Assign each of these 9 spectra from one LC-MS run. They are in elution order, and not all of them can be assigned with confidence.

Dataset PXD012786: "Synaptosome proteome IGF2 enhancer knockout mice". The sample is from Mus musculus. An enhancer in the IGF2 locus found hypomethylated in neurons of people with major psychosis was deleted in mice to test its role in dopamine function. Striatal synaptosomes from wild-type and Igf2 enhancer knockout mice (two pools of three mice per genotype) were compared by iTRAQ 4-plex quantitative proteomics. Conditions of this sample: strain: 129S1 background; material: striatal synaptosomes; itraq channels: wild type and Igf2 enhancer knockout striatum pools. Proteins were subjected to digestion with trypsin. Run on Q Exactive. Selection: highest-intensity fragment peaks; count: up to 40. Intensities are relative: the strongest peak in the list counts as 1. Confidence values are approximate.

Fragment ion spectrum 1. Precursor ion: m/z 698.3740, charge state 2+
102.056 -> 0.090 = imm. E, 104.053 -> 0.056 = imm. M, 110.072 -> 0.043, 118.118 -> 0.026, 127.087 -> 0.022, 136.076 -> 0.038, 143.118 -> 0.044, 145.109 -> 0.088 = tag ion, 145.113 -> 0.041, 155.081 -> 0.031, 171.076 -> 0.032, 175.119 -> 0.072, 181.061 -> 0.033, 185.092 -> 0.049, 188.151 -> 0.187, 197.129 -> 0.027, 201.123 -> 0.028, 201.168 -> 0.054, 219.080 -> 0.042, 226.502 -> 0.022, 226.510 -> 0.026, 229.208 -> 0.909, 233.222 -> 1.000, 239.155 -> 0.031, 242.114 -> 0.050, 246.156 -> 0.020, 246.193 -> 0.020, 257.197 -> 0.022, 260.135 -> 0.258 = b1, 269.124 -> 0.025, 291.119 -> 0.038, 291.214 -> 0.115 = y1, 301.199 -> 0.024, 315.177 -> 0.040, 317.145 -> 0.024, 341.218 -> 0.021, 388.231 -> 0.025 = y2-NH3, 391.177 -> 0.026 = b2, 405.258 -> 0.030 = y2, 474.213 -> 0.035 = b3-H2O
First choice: [iTRAQ4plex]-DMTTGIVENK[iTRAQ4plex], probable
Mods: an iTRAQ 4-plex tag on the N-terminus and an iTRAQ 4-plex tag on K10
Molecular formula: C53[13C]6H102N14[15N]2O20S
Order not fixed by the main ion series: T3-E8

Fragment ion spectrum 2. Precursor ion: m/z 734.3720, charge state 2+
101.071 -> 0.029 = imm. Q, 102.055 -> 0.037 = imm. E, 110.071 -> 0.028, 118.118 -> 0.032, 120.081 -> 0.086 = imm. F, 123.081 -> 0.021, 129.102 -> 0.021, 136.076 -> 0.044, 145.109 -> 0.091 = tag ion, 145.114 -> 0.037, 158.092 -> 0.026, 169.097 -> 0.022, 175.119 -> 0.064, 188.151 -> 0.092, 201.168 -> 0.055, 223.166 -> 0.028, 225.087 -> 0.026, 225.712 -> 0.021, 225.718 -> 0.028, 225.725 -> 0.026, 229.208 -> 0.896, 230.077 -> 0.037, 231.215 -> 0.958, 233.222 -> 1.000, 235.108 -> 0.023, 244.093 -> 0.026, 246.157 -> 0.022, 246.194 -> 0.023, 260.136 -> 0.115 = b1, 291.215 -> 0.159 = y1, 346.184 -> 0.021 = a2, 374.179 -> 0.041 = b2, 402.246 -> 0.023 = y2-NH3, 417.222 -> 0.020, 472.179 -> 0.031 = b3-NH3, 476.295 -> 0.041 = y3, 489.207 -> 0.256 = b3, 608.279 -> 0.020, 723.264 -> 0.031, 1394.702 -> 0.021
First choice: [iTRAQ4plex]-DNDFINEGQK[iTRAQ4plex], possible or [iTRAQ4plex]-DNDFLNEGQK[iTRAQ4plex], possible
Mass alone cannot separate the I and L versions.

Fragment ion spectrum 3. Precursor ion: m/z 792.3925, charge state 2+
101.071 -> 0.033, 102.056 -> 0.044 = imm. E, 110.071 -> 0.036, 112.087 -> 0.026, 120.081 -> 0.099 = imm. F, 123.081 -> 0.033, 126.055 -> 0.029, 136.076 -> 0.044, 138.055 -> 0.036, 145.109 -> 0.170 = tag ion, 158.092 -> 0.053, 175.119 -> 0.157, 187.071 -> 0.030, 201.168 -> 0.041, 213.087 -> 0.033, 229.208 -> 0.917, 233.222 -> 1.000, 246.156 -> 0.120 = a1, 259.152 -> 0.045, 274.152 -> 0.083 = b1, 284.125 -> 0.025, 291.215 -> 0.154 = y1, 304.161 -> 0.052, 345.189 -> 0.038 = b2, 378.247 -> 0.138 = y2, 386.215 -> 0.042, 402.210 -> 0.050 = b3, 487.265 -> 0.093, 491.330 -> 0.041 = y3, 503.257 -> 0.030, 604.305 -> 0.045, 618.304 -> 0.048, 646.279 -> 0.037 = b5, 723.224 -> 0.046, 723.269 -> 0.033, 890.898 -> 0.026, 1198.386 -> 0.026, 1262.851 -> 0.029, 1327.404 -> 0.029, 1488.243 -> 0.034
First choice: [iTRAQ4plex]-EAGEDNEGFLSK[iTRAQ4plex], confident
Mods: an iTRAQ 4-plex tag on the N-terminus and an iTRAQ 4-plex tag on K12
Molecular formula: C62[13C]6H106N16[15N]2O25
Order not fixed by the main ion series: E4-D5, N6-F9

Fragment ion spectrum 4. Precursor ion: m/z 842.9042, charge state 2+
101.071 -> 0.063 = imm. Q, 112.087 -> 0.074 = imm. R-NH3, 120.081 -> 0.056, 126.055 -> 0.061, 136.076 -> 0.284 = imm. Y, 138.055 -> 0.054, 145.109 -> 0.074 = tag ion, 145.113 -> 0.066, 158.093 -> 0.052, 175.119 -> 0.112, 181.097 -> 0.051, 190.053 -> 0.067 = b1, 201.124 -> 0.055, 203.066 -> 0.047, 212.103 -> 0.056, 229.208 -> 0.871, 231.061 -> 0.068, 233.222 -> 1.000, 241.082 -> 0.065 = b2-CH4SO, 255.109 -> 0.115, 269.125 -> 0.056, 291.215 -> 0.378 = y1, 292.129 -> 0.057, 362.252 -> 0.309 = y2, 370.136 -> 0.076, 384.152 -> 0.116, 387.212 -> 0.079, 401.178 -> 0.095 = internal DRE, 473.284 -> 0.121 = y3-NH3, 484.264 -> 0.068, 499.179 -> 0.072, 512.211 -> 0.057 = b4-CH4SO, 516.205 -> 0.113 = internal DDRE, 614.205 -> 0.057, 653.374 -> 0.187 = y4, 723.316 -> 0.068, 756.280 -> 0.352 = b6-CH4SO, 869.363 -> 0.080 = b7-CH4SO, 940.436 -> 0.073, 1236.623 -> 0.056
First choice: [Acetyl]-M[Oxidation]DDREDLVYQAK[iTRAQ4plex], probable
Mods: acetylation on the N-terminus, oxidation on M1 and an iTRAQ 4-plex tag on K12
Molecular formula: C68[13C]3H113N18[15N]O26S
Order not fixed by the main ion series: D2-V8, Y9-Q10

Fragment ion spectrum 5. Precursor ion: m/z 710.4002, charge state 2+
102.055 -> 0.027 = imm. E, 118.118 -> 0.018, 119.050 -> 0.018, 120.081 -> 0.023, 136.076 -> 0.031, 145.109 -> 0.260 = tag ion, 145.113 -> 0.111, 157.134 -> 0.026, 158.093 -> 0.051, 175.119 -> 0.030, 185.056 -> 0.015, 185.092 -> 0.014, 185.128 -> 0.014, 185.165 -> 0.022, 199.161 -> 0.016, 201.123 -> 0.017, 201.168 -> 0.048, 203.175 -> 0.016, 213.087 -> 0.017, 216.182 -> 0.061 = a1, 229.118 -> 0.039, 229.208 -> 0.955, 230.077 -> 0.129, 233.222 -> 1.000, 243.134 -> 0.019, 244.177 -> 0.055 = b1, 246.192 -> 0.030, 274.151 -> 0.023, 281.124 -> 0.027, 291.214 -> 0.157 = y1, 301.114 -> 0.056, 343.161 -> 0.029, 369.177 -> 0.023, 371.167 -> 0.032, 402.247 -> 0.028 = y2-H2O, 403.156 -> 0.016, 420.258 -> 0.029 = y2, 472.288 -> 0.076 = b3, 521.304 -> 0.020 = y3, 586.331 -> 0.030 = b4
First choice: [iTRAQ4plex]-VLDNAIETEK[iTRAQ4plex], probable
Mods: an iTRAQ 4-plex tag on the N-terminus and an iTRAQ 4-plex tag on K10
Molecular formula: C56[13C]6H106N14[15N]2O21
Order not fixed by the main ion series: L2-D3, A5-E7

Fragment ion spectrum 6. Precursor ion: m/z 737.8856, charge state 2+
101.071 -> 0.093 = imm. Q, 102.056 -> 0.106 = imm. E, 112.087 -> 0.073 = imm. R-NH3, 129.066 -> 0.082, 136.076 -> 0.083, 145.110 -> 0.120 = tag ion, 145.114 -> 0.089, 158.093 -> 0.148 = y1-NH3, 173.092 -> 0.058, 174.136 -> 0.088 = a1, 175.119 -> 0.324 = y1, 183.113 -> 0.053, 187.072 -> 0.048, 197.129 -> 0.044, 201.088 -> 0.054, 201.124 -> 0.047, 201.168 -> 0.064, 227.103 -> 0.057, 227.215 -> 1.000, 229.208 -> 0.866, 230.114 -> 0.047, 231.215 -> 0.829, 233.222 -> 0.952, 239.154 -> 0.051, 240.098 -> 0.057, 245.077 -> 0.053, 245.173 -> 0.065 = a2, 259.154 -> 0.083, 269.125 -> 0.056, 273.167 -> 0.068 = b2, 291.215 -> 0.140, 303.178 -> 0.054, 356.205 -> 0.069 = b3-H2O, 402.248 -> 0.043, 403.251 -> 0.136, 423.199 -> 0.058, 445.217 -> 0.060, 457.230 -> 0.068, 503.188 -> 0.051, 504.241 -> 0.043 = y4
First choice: [iTRAQ4plex]-GATQQILDEAER, probable
Mods: an iTRAQ 4-plex tag on the N-terminus
Molecular formula: C58[13C]3H103N18[15N]O23
Order not fixed by the main ion series: G1-A2, T3-D8, E9-E11

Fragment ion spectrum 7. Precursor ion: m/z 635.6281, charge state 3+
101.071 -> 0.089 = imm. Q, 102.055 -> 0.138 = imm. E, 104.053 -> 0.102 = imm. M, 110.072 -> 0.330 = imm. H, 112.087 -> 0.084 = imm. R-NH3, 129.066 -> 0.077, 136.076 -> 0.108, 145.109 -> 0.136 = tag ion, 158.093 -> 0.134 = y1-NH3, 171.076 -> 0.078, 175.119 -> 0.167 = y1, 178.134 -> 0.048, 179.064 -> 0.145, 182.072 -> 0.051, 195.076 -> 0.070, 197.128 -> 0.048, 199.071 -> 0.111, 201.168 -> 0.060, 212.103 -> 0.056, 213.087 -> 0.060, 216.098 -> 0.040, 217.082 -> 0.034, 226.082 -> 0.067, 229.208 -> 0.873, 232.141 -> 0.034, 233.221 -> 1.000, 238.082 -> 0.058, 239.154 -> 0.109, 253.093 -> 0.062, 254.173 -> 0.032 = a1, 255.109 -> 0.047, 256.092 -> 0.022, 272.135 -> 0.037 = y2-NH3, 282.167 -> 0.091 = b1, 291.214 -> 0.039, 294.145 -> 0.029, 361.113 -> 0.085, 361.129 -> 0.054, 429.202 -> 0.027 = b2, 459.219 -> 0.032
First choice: [iTRAQ4plex]-HM[Oxidation]ALDMGNEIDTQNR, possible or [iTRAQ4plex]-HMALDM[Oxidation]GNEIDTQNR, unlikely
The peaks do not settle the modification site.

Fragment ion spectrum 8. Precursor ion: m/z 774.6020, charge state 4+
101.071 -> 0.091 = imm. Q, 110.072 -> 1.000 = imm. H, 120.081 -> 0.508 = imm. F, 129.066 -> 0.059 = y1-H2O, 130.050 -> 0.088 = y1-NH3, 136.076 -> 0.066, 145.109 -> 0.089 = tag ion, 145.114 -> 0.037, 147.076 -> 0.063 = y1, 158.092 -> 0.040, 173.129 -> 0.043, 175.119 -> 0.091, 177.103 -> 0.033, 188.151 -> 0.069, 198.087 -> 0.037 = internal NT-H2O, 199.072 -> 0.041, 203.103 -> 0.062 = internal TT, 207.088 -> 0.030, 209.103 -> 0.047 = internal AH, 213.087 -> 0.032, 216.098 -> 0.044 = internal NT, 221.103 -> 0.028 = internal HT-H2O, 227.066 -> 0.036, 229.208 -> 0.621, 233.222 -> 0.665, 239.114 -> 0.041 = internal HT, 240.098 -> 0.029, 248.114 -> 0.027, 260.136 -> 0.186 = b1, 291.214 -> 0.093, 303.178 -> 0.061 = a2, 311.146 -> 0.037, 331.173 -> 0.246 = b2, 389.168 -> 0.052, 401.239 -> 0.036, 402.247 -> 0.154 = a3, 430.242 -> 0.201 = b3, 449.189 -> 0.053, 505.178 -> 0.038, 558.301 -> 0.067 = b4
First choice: [iTRAQ4plex]-DAVQQDGFNSLNTAHTTENHGTGNHSAQ, possible

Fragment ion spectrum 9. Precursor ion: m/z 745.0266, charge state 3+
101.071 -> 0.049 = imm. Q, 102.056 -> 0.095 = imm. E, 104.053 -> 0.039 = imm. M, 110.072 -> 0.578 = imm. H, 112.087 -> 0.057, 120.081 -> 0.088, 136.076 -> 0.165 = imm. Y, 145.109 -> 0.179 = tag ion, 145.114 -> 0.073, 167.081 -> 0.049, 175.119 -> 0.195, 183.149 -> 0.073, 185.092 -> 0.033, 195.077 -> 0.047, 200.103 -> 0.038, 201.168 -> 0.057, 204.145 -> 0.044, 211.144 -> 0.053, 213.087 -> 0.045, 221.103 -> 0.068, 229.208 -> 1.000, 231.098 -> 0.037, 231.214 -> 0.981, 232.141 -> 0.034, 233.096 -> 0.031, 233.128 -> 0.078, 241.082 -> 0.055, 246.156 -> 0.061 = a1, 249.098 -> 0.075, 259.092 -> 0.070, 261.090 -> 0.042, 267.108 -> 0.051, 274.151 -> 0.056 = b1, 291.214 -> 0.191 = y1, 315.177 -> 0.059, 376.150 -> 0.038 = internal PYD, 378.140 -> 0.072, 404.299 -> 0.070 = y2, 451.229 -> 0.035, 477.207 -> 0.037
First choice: [iTRAQ4plex]-EPYDSDNPQHEEMLLK[iTRAQ4plex], possible